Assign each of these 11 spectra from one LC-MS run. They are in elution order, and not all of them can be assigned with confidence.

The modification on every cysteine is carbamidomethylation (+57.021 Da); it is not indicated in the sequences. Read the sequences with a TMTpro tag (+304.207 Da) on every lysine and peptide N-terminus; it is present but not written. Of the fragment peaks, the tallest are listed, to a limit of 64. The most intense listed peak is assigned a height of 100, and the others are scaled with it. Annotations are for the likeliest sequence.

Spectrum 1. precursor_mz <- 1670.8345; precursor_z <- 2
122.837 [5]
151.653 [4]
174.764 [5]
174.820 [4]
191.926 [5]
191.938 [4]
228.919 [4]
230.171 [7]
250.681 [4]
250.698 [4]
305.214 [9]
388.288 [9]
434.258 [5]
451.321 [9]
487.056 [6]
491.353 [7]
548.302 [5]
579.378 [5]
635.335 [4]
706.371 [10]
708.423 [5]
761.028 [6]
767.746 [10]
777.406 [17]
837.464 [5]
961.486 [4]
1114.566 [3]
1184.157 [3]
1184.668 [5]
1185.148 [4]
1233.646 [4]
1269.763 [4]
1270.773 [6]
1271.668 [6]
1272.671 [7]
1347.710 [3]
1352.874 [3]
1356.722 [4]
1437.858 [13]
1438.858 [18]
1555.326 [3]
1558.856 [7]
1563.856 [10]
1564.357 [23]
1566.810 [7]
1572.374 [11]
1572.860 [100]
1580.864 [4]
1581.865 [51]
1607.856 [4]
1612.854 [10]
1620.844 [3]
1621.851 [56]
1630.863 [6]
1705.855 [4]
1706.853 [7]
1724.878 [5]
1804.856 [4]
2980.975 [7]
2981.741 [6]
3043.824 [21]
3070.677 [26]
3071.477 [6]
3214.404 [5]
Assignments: 305.214 -> tag ion, 434.258 -> b1, 451.321 -> y1, 548.302 -> b2, 579.378 -> y2, 635.335 -> b3, 706.371 -> b4, 708.423 -> y3, 777.406 -> b5, 837.464 -> y4, 961.486 -> b7, 1269.763 -> y5, 1270.773 -> y5 iso1, 1271.668 -> b10, 1272.671 -> b10 iso1, 1437.858 -> y7, 1438.858 -> y7 iso1, 1620.844 -> parent-H3PO4^2+
Match: ENSAAPSPGRPQS[Phospho]AS[Phospho]PAKEEQK isolated at M+2 (prob. 75%) / ENSAAPSPGRPQ[Deamidated]S[Phospho]AS[Phospho]PAKEEQK isolated at M+1 (prob. 15%)

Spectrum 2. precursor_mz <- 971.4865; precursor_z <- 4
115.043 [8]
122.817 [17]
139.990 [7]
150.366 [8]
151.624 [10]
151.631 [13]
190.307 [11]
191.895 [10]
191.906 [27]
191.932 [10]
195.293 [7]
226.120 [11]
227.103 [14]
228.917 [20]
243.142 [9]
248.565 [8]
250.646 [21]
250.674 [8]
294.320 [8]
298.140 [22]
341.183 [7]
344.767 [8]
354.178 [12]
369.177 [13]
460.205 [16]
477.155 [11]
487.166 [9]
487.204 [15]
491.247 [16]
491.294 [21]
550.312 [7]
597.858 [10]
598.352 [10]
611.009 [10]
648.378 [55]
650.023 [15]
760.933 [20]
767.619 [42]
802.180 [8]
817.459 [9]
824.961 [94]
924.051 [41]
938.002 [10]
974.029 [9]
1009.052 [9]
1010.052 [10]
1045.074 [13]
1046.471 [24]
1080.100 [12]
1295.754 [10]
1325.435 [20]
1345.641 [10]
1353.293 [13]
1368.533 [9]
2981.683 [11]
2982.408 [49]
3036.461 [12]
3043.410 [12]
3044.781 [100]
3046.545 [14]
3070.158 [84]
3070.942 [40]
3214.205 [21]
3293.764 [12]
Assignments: 226.120 -> internal PAG, 298.140 -> internal PEA, 354.178 -> internal PQQ, 369.177 -> internal PEAA, 460.205 -> y4, 597.858 -> b5^2+, 648.378 -> b6^2+, 760.933 -> b8^2+, 824.961 -> b9^2+, 938.002 -> b11^2+, 1009.052 -> b13^2+, 1046.471 -> y10, 1080.100 -> b15^2+, 1295.754 -> b6
Match: KAQEETPQQPEAAAAVTTPVT[Phospho]PAGHSHPETN (prob. 55%) / KAQEETPQQPEAAAAVTT[Phospho]PVTPAGHSHPETN (prob. 20%) / KAQEETPQQPEAAAAVT[Phospho]TPVTPAGHSHPETN (prob. 5%)

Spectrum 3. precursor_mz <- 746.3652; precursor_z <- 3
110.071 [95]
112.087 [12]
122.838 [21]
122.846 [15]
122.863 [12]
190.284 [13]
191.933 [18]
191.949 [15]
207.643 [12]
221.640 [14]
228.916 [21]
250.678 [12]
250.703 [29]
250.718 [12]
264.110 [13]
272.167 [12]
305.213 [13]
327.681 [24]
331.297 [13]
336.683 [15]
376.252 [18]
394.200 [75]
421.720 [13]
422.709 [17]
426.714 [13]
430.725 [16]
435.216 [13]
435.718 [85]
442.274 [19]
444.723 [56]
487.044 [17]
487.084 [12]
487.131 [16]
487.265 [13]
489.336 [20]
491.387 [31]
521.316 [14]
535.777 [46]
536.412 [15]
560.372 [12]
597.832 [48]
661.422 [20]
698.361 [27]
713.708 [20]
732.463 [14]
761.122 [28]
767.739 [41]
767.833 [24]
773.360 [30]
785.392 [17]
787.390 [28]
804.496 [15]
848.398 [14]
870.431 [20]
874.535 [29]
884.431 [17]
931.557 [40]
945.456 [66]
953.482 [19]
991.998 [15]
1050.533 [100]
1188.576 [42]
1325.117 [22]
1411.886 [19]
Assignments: -
Match: unknown

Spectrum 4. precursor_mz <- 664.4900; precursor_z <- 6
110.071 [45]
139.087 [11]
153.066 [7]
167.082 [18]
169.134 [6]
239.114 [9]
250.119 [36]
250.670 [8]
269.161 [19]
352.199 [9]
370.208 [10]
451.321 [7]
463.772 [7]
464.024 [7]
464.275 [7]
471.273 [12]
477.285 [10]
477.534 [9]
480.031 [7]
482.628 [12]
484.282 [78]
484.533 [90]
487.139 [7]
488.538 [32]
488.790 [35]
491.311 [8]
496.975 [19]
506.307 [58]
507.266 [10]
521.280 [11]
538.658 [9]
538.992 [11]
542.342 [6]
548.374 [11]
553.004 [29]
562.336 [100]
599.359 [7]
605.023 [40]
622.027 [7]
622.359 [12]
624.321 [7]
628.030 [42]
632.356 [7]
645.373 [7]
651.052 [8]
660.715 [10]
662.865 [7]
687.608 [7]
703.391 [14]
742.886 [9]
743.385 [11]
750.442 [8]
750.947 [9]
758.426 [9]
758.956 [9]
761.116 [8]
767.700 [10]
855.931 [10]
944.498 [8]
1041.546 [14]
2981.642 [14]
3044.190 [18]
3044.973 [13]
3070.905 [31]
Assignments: 110.071 -> imm. H, 269.161 -> y2, 352.199 -> y6^2+, 370.208 -> y3, 482.628 -> b11^3+, 506.307 -> b12^3+, 507.266 -> y4, 521.280 -> y10^2+, 538.658 -> b13^3+, 538.992 -> b13^3+ iso1, 542.342 -> b7^2+, 562.336 -> b14^3+, 605.023 -> b15^3+, 624.321 -> y12-H3PO4^2+, 703.391 -> y6, 750.442 -> b12-NH3^2+, 750.947 -> b12-NH3^2+ iso1, 758.956 -> b12^2+, 944.498 -> y9, 1041.546 -> y10
Match: AQGIRPRPPPAAPAQS[Phospho]PPQS[Phospho]PAHS[Phospho]PPGSPVHTHI (prob. 75%)

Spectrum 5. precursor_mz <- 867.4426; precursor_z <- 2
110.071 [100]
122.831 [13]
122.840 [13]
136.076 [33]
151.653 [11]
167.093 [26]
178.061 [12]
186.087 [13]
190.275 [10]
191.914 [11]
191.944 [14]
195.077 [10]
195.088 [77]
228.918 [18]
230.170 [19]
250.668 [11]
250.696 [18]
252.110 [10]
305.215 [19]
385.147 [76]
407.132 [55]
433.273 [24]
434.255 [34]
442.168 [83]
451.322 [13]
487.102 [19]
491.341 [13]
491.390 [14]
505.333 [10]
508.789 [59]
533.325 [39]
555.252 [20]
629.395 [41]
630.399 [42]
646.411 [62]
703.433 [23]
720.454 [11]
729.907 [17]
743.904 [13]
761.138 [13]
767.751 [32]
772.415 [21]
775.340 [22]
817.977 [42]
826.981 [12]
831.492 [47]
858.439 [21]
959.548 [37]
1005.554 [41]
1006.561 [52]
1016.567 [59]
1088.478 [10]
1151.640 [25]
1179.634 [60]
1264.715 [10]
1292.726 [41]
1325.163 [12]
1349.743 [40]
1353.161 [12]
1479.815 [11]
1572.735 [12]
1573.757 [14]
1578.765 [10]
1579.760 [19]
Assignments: 110.071 -> imm. H, 136.076 -> imm. Y, 167.093 -> internal GH-CO, 186.087 -> internal GQ, 195.088 -> internal GH, 252.110 -> internal GHG, 305.215 -> tag ion, 385.147 -> y4, 434.255 -> b1, 442.168 -> y5, 505.333 -> a2, 533.325 -> b2, 555.252 -> y6, 646.411 -> b3, 703.433 -> b4, 743.904 -> b11^2+, 772.415 -> b12^2+, 775.340 -> y8, 831.492 -> b5, 858.439 -> parent-H2O^2+, 959.548 -> b6, 1016.567 -> b7, 1088.478 -> y11, 1151.640 -> a8, 1179.634 -> b8, 1292.726 -> b9, 1349.743 -> b10
Match: EVLGQQGYIGHGGD (prob. 99%)

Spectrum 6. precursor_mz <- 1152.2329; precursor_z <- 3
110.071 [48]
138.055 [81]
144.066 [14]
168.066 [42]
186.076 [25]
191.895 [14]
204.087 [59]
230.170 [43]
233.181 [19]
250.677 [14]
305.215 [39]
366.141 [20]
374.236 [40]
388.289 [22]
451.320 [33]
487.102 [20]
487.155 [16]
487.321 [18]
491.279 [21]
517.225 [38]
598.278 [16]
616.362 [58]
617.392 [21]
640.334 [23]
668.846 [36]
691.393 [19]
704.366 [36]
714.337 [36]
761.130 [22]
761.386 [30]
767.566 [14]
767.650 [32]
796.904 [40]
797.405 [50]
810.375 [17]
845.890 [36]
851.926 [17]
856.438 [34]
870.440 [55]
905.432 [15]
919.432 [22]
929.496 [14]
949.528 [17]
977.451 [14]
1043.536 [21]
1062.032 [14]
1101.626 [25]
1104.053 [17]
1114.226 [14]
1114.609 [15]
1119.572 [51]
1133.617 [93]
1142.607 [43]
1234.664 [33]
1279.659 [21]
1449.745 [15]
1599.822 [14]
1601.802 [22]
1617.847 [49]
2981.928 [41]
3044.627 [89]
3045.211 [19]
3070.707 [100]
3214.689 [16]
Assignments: 110.071 -> imm. H, 305.215 -> tag ion, 487.321 -> b2-H3PO4, 517.225 -> y6, 616.362 -> b3-H3PO4, 617.392 -> internal PSK, 640.334 -> b9-H3PO4^2+, 668.846 -> b10-H3PO4^2+, 704.366 -> b11-H3PO4^2+, 714.337 -> b3, 761.386 -> b13-H3PO4^2+, 796.904 -> b14-H3PO4^2+, 797.405 -> b14-H3PO4^2+ iso1, 810.375 -> b13^2+, 845.890 -> b14^2+, 870.440 -> b15-H3PO4^2+, 919.432 -> b15^2+, 929.496 -> b6-H3PO4, 949.528 -> y7, 1043.536 -> b7-H3PO4, 1062.032 -> b19-H3PO4^2+, 1119.572 -> parent-H3PO4^3+, 1133.617 -> y9, 1142.607 -> b8-H3PO4, 1234.664 -> y10, 1279.659 -> b9-H3PO4, 1449.745 -> y12, 1599.822 -> y14-H2O, 1617.847 -> y14
Match: S[Phospho]LEPSENVHGAGGAFPASQTPSKPASADG (prob. 99%)

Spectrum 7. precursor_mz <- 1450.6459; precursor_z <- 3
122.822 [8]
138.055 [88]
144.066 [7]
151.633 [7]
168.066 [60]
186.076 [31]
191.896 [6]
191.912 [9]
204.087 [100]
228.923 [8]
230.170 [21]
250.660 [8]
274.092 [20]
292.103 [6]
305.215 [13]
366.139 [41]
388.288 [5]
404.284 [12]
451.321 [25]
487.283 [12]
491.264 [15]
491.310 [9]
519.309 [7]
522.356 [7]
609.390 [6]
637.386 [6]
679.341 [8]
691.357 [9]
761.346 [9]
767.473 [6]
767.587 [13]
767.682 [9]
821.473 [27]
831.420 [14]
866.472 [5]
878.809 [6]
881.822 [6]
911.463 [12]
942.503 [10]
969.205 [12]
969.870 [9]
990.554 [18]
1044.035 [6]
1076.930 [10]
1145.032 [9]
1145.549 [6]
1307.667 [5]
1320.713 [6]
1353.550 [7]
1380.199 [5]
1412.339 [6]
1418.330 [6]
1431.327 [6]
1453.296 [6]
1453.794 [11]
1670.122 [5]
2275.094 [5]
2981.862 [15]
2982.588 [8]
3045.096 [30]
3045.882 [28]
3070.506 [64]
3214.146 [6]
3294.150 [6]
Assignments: 305.215 -> tag ion, 404.284 -> b1, 451.321 -> y1, 522.356 -> y2, 609.390 -> y3, 679.341 -> b3, 821.473 -> y5
Match: VCDQCY[Phospho]SYYN[Deamidated]KDTPEESPCQSEVPDSAK (prob. 15%) / VCDQCY[Phospho]SYYNKDTPEESPCQSEVPDSAK isolated at M+1 (prob. 15%) / VCDQCYSYYNKDTPEES[Phospho]PCQSEVPDSAK isolated at M+1 (prob. 5%) / VCDQCYS[Phospho]YYNKDTPEESPCQSEVPDSAK isolated at M+1 (prob. 5%)

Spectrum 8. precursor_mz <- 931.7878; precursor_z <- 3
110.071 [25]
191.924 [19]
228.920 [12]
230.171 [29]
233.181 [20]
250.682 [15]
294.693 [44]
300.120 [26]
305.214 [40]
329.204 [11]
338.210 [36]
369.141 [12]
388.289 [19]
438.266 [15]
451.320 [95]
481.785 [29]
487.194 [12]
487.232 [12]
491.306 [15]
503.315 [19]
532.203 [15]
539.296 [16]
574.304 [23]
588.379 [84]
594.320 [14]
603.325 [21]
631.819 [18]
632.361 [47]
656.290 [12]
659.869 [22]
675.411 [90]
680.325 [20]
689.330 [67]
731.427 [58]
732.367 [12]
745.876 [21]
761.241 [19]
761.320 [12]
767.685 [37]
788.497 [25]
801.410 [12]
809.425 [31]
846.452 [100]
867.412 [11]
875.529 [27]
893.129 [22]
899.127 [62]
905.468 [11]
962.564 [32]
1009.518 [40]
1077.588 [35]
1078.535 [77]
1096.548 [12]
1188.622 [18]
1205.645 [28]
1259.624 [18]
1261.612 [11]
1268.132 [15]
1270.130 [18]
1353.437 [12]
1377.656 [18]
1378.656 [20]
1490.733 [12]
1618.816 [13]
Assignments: 110.071 -> imm. H, 294.693 -> y2^2+, 300.120 -> internal PSD, 305.214 -> tag ion, 329.204 -> y3-H2O^2+, 338.210 -> y3^2+, 438.266 -> y5^2+, 451.320 -> y1, 481.785 -> y6^2+, 503.315 -> b2, 539.296 -> y7^2+, 588.379 -> y2, 594.320 -> y8-H2O^2+, 603.325 -> y8^2+, 632.361 -> b3, 656.290 -> internal PSDIQD, 659.869 -> y9^2+, 675.411 -> y3, 731.427 -> b4, 788.497 -> y4, 809.425 -> y12^2+, 846.452 -> b5, 875.529 -> y5, 899.127 -> parent-H3PO4^3+, 962.564 -> y6, 1009.518 -> b6, 1077.588 -> y7, 1078.535 -> b7-H3PO4, 1188.622 -> y8-NH3, 1205.645 -> y8, 1377.656 -> b10-H3PO4, 1378.656 -> b10-H3PO4 iso1, 1490.733 -> b11-H3PO4
Match: PTEVDYS[Phospho]PSDIQDSSLSHK (prob. 85%) / PTEVDYSPS[Phospho]DIQDSSLSHK (prob. 15%)

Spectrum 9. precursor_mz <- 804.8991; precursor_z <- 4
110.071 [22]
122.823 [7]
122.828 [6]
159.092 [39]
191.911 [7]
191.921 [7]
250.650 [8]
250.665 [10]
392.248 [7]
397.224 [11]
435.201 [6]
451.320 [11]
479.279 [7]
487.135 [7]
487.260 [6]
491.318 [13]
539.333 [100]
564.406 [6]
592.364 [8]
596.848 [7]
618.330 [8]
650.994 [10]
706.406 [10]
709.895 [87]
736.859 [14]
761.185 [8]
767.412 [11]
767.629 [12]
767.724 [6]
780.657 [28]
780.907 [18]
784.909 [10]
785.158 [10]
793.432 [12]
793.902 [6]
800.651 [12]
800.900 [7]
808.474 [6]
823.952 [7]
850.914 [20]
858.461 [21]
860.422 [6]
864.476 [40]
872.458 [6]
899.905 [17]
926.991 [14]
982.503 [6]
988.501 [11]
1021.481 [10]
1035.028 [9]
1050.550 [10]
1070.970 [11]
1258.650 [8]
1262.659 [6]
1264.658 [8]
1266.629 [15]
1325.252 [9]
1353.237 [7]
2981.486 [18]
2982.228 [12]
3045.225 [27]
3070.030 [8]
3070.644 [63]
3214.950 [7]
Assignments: 110.071 -> imm. H, 159.092 -> imm. W, 392.248 -> b1, 451.320 -> y1, 479.279 -> b2, 539.333 -> y6^2+, 564.406 -> y2, 592.364 -> b3, 596.848 -> y7^2+, 650.994 -> y13^3+, 706.406 -> b4, 709.895 -> y9^2+, 736.859 -> b11-H3PO4^2+, 767.412 -> y10^2+, 793.432 -> b5, 800.651 -> parent-NH3^4+, 800.900 -> parent-NH3^4+ iso1, 808.474 -> y4, 823.952 -> y11^2+, 850.914 -> b13-H3PO4^2+, 858.461 -> y12-H3PO4^2+, 864.476 -> b6, 899.905 -> b13^2+, 926.991 -> y13-H3PO4^2+, 1021.481 -> b16-H3PO4^2+, 1035.028 -> y15-H3PO4^2+, 1050.550 -> b7, 1266.629 -> b9
Match: SSINSAWSEHS[Phospho]LDPEDIRDELK (prob. 99%)

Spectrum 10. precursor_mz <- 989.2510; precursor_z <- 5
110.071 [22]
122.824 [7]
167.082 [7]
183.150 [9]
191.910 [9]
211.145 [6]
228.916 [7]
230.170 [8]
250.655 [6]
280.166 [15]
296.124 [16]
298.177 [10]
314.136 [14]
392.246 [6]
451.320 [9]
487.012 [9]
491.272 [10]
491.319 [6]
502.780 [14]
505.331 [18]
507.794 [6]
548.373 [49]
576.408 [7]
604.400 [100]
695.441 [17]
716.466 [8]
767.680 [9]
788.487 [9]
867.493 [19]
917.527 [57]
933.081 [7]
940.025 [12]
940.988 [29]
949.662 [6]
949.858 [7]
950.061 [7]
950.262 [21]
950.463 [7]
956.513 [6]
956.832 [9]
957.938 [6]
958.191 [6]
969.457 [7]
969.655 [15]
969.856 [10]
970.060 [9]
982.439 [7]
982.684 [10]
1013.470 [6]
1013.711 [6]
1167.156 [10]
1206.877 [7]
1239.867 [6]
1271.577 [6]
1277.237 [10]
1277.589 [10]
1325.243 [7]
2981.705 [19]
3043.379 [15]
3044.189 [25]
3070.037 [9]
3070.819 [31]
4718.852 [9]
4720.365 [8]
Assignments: 110.071 -> imm. H, 296.124 -> internal PSE-H2O, 314.136 -> internal PSE, 392.246 -> b1, 451.320 -> y1, 502.780 -> y6^2+, 505.331 -> b2, 548.373 -> y2, 576.408 -> a3, 604.400 -> b3, 695.441 -> y3, 788.487 -> b5, 867.493 -> y5, 917.527 -> b6
Match: SLVPSEPLS[Phospho]ICSDELDHCSNVSNDS[Phospho]REGSGGSVHGDFPK isolated at M+2 (prob. 5%) / SLVPSEPLS[Phospho]ICSDELDHCSNVSNDSREGSGGS[Phospho]VHGDFPK isolated at M+2 (prob. 5%) / SLVPSEPLS[Phospho]ICSDELDHCSNVSNDSREGS[Phospho]GGSVHGDFPK isolated at M+2 (prob. 5%) / SLVPSEPLS[Phospho]ICSDELDHCSNVS[Phospho]NDSREGSGGSVHGDFPK isolated at M+2 (prob. 5%)

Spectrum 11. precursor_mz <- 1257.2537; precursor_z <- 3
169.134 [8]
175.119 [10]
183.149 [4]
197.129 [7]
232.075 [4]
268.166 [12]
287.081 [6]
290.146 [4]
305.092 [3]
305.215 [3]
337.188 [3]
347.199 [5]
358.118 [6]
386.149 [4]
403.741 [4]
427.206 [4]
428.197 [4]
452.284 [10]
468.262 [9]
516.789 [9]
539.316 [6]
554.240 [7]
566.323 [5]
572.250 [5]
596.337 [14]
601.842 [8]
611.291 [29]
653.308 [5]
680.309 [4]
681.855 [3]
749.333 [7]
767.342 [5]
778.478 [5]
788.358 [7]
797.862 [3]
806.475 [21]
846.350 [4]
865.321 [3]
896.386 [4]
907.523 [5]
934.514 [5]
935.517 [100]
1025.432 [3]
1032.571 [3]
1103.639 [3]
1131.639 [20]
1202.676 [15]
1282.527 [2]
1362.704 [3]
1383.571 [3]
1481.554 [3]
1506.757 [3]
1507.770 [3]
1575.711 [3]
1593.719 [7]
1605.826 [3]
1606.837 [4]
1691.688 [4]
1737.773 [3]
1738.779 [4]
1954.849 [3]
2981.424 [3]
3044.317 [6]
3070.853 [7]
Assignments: 169.134 -> internal PV-CO, 175.119 -> y1, 197.129 -> internal PV, 232.075 -> internal AC, 268.166 -> internal GPL, 287.081 -> internal CGS-H2O, 290.146 -> y2, 305.092 -> internal CGS, 305.215 -> tag ion, 427.206 -> y3, 428.197 -> internal PVAC, 452.284 -> b1, 539.316 -> b2, 572.250 -> internal PVACGS, 596.337 -> b3, 611.291 -> y5, 680.309 -> y6-H3PO4, 767.342 -> y7-H3PO4, 778.478 -> a5, 806.475 -> b5, 846.350 -> y14^2+, 865.321 -> y7, 896.386 -> y8-H3PO4, 907.523 -> a6, 935.517 -> b6, 1025.432 -> y9-H3PO4, 1032.571 -> b7, 1103.639 -> a8, 1131.639 -> b8, 1202.676 -> b9, 1282.527 -> y11-H3PO4, 1362.704 -> b10, 1383.571 -> y12-H3PO4, 1481.554 -> y12, 1506.757 -> b12, 1507.770 -> b12 iso1, 1593.719 -> y14-H3PO4, 1605.826 -> b13, 1606.837 -> b13 iso1, 1691.688 -> y14, 1737.773 -> y16-H3PO4, 1738.779 -> y16-H3PO4 iso1
Match: FSGPLEPVACGSVISEGSPLTEQEESS[Phospho]PSHDR (prob. 95%)

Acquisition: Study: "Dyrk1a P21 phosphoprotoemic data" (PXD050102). The sample derives from Mus musculus. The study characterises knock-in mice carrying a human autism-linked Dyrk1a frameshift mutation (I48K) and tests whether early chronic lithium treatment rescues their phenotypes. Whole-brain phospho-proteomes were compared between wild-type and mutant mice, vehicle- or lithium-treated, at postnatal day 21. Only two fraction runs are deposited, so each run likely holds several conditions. Sample details: material: whole brain; time: postnatal day 21; extract: phosphopeptide immunoaffinity enrichment. Proteins were subjected to digestion with trypsin. The measurements used Orbitrap Fusion as the mass spectrometer and HCD for fragmentation.